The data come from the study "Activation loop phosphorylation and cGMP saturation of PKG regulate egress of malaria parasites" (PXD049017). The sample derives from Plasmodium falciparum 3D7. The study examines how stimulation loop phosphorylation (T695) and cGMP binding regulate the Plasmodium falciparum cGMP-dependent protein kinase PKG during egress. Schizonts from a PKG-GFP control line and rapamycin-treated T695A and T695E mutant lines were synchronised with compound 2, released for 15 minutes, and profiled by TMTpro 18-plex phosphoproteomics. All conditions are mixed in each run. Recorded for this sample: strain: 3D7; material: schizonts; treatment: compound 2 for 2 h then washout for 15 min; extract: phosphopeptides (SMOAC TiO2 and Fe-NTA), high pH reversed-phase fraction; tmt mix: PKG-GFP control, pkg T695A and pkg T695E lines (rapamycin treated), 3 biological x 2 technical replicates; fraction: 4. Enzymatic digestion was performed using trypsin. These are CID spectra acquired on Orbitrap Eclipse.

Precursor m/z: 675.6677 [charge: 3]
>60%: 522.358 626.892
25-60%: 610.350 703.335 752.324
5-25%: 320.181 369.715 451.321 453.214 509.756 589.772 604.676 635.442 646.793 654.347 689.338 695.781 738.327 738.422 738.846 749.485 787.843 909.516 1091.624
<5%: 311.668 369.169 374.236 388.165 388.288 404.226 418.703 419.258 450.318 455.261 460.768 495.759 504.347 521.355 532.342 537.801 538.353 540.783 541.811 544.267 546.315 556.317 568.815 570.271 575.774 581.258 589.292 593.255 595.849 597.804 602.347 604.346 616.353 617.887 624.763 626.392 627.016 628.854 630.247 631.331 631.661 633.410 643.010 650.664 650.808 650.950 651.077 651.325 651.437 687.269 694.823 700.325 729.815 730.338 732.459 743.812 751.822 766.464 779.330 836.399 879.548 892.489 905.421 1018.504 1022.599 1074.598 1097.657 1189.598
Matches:
#1 [TMTpro]-NHT[Phospho]VS[Phospho]LC[Carbamidomethyl]NIAK[TMTpro] (high)
Elemental formula: C68[13C]14H141N19[15N]4O29P2S | Explained intensity: 55% | Bonds covered: 10 of 10 | From protein: Pv-fam-g protein (PF3D7_1455300, Q8IKS5) | Protein positions: 72-82 | Taxon: Plasmodium falciparum | Precursor neutral mass: 2023.981 Da | Order not shown by the fragments: none
Annotated peaks: 320.18 -> b(3)-H3PO4 2+; 369.17 -> b(3) 2+; 369.72 -> b(4)-H3PO4 2+; 388.17 -> int. LC[Carbamidomethyl]N; 418.70 -> b(4) 2+; 419.26 -> b(1); 451.32 -> y(1); 453.21 -> b(5)-H3PO4 2+; 455.26 -> y(5) 2+; 504.35 -> y(2)-H2O; 509.76 -> b(6)-H3PO4 2+; 522.36 -> y(2); 546.32 -> y(7)-H3PO4 2+; 556.32 -> b(2); 589.77 -> b(7)-H3PO4 2+; 595.85 -> y(8)-H3PO4 2+; 630.25 -> b(7)-NH3 2+; 635.44 -> y(3); 643.01 -> precursor-H3PO4 3+; 646.79 -> b(8)-H3PO4 2+; 687.27 -> b(8)-NH3 2+; 695.78 -> b(8) 2+; 703.34 -> b(9)-H3PO4 2+; 732.46 -> y(4)-NH3; 738.42 -> b(4)-H3PO4; 743.81 -> b(9)-NH3 2+; 749.49 -> y(4); 752.32 -> b(9) 2+; 779.33 -> b(10)-NH3 2+; 787.84 -> b(10) 2+; 836.40 -> b(4); 892.49 -> y(5)-NH3; 905.42 -> b(5)-H3PO4; 909.52 -> y(5); 1018.50 -> b(6)-H3PO4; 1022.60 -> y(6); 1091.62 -> y(7)-H3PO4; 1189.60 -> y(7)